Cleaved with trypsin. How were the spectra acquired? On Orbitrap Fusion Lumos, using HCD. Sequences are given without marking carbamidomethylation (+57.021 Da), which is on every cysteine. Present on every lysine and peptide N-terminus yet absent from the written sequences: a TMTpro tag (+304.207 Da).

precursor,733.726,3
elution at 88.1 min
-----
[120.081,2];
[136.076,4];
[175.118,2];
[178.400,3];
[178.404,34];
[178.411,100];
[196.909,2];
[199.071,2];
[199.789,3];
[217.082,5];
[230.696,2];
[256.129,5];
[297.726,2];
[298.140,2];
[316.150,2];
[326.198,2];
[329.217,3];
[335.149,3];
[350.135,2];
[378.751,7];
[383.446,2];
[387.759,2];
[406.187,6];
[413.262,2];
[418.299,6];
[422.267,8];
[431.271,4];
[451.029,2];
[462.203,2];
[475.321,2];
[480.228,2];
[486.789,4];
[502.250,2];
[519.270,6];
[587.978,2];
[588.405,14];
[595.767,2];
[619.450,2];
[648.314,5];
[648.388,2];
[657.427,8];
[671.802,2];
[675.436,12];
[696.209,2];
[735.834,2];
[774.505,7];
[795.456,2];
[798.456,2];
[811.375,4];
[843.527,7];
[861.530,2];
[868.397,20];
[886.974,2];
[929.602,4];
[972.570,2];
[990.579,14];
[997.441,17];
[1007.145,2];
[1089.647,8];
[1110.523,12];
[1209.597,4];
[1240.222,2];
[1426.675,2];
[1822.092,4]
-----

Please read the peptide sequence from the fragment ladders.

The precursor's neutral mass is 2198.156 Da, given m/z 733.726 and charge 3+.

y series, reading in from the C-terminus, initial value water plus a proton (19.018):
y1 175.118: +156.100 = R
y2 335.149: +160.031 = C(+57.02)
y3 406.187: +71.038 = A
y4 519.270: +113.083 = L/I
y5 648.314: +129.044 = E
y6 811.375: +163.061 = Y
y7 868.397: +57.022 = G
y8 997.441: +129.044 = E
y9 1110.523: +113.082 = L/I
y10 1209.597: +99.074 = V
From the final y ion to the full peptide (MH+): 989.57 = a gap that this step does not resolve

b ions in order from the N-terminus, measured from a proton (1.007):
b1 418.299: +417.292 = L/I with the terminal +304.21
b2 475.321: +57.022 = G
b3 588.405: +113.084 = L/I
b4 675.436: +87.031 = S
b5 774.505: +99.069 = V
b6 861.530: +87.025 = S
b7 990.579: +129.049 = E
b8 1089.647: +99.068 = V

IGLSVSEVIEGYEIACR, calculated mass 2198.158 Da, is the peptide that was matched. These steps cannot tell L from I.

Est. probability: 99%
Peak labels:
- imm. Y, 136.076
- y1, 175.118
- SE-H2O internal, 199.071
- SE internal, 217.082
- y5-NH3^2, 316.150
- y2, 335.149
- EGY internal, 350.135
- y3, 406.187
- b1, 418.299
- b2, 475.321
- y4, 519.270
- b3, 588.405
- y5, 648.314
- b4-H2O, 657.427
- b4, 675.436
- b5, 774.505
- y6, 811.375
- b6-H2O, 843.527
- b6, 861.530
- y7, 868.397
- b7-H2O, 972.570
- b7, 990.579
- y8, 997.441
- b8, 1089.647
- y9, 1110.523
- y10, 1209.597